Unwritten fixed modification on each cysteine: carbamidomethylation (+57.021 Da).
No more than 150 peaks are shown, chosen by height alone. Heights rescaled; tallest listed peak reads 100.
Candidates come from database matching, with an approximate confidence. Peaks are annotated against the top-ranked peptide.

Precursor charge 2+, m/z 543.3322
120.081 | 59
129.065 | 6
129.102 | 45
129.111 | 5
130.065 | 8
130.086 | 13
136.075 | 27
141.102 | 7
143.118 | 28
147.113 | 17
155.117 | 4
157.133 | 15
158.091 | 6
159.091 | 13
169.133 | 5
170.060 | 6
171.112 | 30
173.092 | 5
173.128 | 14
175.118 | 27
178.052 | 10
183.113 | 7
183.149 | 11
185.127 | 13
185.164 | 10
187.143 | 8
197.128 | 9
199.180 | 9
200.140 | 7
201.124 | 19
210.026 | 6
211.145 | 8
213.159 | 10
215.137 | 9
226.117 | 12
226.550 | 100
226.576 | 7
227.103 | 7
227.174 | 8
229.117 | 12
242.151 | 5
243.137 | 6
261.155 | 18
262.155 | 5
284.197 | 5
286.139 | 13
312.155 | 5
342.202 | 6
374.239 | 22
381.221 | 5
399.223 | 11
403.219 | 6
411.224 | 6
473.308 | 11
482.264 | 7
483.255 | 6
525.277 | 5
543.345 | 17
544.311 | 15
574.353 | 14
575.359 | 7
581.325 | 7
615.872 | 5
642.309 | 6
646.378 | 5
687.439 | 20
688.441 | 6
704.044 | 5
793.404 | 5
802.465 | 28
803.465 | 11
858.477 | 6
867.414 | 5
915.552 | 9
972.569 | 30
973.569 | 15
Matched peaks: 147.113: y1, 261.155: y2, 374.239: y3, 473.308: y4, 574.353: y5, 687.439: y6, 802.465: y7, 915.552: y8, 972.569: y9, 171.112: b2, 284.197: b3, 399.223: b4, 129.102: y1-H2O, 130.086: y1-NH3, 143.118: a2, 286.139: internal GLD, 342.202: internal LDL, 575.359: y5 iso1, 688.441: y6 iso1, 803.465: y7 iso1, 973.569: y9 iso1
Assignment: LGLDLTVLNK 99%
Mods: none
Elemental formula: C49H88N12O15
Theoretical neutral mass: 1084.6492 Da
Mass error: +0.6 ppm
Matched intensity: 37%
Bonds covered: 9 of 9
Observed mass: 1084.650 Da

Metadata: Sample conditions: material: tomb wall material. Protease used: trypsin. Data acquired on Orbitrap Exploris 480.